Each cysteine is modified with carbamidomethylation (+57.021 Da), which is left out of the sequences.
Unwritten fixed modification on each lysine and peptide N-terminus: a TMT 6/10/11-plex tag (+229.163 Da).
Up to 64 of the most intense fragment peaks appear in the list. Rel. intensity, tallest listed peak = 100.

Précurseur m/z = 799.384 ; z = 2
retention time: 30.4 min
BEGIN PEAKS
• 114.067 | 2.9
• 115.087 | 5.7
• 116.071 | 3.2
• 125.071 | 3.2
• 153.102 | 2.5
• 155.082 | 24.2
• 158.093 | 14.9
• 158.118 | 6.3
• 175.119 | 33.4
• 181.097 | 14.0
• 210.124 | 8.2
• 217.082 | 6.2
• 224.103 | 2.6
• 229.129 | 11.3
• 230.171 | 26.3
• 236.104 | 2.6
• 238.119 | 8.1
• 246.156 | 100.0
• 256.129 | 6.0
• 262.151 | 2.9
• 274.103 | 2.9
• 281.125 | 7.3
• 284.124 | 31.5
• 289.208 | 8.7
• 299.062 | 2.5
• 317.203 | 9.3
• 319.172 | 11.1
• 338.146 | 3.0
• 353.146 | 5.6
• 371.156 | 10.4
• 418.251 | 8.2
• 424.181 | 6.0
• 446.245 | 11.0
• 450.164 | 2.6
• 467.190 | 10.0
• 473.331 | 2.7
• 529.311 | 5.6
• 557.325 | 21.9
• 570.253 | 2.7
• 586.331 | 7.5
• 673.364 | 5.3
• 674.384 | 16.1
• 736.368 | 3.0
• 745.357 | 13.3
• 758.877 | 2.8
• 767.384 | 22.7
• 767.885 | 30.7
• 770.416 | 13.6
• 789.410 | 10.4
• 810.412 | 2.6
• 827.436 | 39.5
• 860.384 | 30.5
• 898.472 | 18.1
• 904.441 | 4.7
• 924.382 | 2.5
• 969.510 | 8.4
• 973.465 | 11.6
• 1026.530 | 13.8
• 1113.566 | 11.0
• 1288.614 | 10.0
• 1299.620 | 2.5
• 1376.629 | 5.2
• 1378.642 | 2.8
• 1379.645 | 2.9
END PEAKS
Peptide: SEM[+15.9949]TDDLVTDAR
How sure: 99%
Formula: C61[13C]4H109N16[15N]O27S; Calculated monoisotopic mass: 1596.7504 Da; Explained intensity: 51%; Bonds covered: 7 of 11; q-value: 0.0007; Protein match: FAD-linked sulfhydryl oxidase ALR (Gfer, P56213); Protein's organism: Mus musculus; Order not shown by the fragments: M3-T4, L7-D10
Assigned peaks: [(246.156, "y2"), (175.119, "y1"), (767.885, "prec-CH4SO^2+ 13C"), (860.384, "b6-CH4SO"), (230.171, "cleaved tag"), (767.384, "prec-CH4SO^2+"), (674.384, "y6"), (158.093, "y1-NH3"), (745.357, "b5-CH4SO"), (973.465, "b7-CH4SO"), (229.129, "y2-NH3"), (446.245, "b2"), (789.410, "y7"), (1288.614, "b10-CH4SO"), (317.203, "b1"), (289.208, "a1"), (418.251, "a2"), (904.441, "y8"), (924.382, "b6")]

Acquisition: Taxon: Mus musculus. Experimental condition: strain: C57BL/6 background; material: tibialis anterior muscle; health: mixed: healthy and Duchenne muscular dystrophy models; time: 80 weeks of age; multiplexed genotypes: wild type, mdx, mdx52 (3 mice each); fraction: IEF fraction 07. The peptides come from proteins digested with trypsin. Measured on Q Exactive (HCD).